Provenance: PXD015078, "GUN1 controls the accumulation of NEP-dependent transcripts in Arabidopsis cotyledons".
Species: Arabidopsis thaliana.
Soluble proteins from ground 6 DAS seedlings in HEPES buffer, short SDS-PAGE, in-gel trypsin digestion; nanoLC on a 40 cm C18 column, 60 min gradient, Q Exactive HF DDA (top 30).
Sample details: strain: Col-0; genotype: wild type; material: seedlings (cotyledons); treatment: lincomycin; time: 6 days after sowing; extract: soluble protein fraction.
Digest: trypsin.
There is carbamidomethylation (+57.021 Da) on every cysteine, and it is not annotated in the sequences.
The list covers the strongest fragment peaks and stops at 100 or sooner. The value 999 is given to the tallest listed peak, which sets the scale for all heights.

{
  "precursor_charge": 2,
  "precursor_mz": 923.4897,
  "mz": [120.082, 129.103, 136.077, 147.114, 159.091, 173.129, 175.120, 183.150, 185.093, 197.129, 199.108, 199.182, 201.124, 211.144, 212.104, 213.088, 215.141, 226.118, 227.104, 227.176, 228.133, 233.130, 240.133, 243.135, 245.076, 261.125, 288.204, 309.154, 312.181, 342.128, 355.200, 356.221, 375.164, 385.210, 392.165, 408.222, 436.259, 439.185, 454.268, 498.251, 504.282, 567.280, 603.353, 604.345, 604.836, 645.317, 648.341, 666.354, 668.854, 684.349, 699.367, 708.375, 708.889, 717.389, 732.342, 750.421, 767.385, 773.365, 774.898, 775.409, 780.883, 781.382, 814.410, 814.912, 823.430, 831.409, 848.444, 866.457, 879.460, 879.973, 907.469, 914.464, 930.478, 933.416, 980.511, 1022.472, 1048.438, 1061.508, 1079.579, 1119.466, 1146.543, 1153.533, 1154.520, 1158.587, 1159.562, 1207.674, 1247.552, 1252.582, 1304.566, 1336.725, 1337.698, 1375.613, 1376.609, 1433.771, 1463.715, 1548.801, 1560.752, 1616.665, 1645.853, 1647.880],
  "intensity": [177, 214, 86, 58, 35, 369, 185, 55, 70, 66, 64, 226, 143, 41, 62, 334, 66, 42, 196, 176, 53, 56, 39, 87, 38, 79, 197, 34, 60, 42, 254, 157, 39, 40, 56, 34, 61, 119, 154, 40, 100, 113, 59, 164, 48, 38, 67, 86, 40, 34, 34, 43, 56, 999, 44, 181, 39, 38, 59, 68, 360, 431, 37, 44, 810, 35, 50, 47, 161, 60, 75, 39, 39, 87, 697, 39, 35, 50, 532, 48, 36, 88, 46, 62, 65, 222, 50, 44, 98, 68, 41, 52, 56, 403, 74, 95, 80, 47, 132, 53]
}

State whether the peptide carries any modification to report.
No modifications to list.

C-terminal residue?
Residue: arginine (R).

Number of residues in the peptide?
A total of 16 residues.

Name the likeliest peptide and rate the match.
SLPDPEKVTEFVSELR - 0.99

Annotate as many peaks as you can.
120.082 immonium F, 173.129 a2, 175.120 y1, 183.150 internal LP-CO, 185.093 internal PD-CO, 199.108 internal PE-CO, 201.124 b2, 211.144 internal LP, 213.088 internal PD, 215.141 internal EL-CO, 227.104 internal PE, 243.135 internal EL, 288.204 y2, 355.200 internal PEK, 439.185 internal PDPE, 454.268 internal PEKV, 504.282 y4, 567.280 internal PDPEK, 603.353 y5, 604.345 y10^2, 666.354 internal PDPEKV, 668.854 y11^2, 708.375 y12-H2O^2, 717.389 y12^2, 750.421 y6, 774.898 y13^2, 814.912 y14-NH3^2, 823.430 y14^2, 848.444 b8-H2O, 866.457 b8, 879.460 y7, 879.973 y15^2, 980.511 y8, 1079.579 y9, 1207.674 y10, 1336.725 y11, 1433.771 y12, 1548.801 y13, 1645.853 y14

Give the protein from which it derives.
Glutathione S-transferase U19 (GSTU19, Q9ZRW8), residues 198 to 213; it is shared, with other genes numbering 1.

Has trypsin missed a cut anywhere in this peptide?
The missed-cleavage count is 1, with no cut after K7.

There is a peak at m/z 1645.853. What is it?
Assignment for m/z 1645.853: y14, i.e. the last 14 residues (PDPEKVTEFVSELR), charge 1+.

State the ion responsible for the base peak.
m/z: 717.389 | Ion: y12^2 | Description: the last 12 residues (PEKVTEFVSELR), charge 2+